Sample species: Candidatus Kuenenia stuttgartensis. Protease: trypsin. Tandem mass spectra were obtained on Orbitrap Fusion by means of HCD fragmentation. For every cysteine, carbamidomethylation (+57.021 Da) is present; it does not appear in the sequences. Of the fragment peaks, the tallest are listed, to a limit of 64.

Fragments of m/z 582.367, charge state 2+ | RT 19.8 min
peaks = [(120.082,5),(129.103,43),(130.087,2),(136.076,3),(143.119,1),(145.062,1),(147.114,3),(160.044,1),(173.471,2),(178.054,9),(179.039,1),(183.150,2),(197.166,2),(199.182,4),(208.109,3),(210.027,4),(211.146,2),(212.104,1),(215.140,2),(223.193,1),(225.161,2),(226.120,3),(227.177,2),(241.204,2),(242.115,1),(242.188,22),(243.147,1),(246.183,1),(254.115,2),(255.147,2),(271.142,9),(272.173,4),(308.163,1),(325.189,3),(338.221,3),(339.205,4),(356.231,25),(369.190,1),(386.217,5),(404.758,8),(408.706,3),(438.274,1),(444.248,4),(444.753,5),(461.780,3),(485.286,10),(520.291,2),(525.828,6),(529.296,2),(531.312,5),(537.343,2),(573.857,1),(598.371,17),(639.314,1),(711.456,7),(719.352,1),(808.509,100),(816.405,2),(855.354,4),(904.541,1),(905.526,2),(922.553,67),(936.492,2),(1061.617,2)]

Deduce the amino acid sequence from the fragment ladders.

Precursor m/z = 582.367, charge = 2+, neutral mass = 1162.719 Da.

For the y series, read from the C-terminus and start from water plus a proton (19.018):
y2 272.173: +253.155 = a gap consistent with P + R
y3 386.217: +114.044 = N
y4 485.286: +99.069 = V
y5 598.371: +113.085 = L/I
y6 711.456: +113.085 = L/I
y7 808.509: +97.053 = P
y8 922.553: +114.044 = N
Remainder from the last y ion to MH+: 241.17 = a gap consistent with K + L/I

Here is the b series, read from the N-terminus and starting from a proton (1.007):
b2 242.188: +241.181 = a gap consistent with K + L/I
b3 356.231: +114.043 = N

What the steps support is [gap 241.181]NPLLVN[gap 253.155]; they leave the rest open. Read L as L or I.

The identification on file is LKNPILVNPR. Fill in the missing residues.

The gap of 241.181 is LK, calculated 241.179.
The gap of 253.155 is PR, calculated 253.154.
Whole peptide: calculated 1162.719 Da, measured 1162.719.

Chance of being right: 99%
Annotated peaks: {"int. PI-CO": 183.150, "int. IL-CO": 199.182, "int. PI": 211.146, "int. NP": 212.104, "b2-NH3": 225.161, "int. IL": 227.177, "b2": 242.188, "int. KN": 243.147, "y2-NH3": 255.147, "y2": 272.173, "int. NPI": 325.189, "b3-H2O": 338.221, "b3-NH3": 339.205, "b3": 356.231, "y3-NH3": 369.190, "y3": 386.217, "y7++": 404.758, "b8-NH3++": 438.274, "y8++": 461.780, "y4": 485.286, "y9++": 525.828, "int. PILVN": 537.343, "parent-NH3++": 573.857, "y5": 598.371, "y6": 711.456, "y7": 808.509, "y8-NH3": 905.526, "y8": 922.553}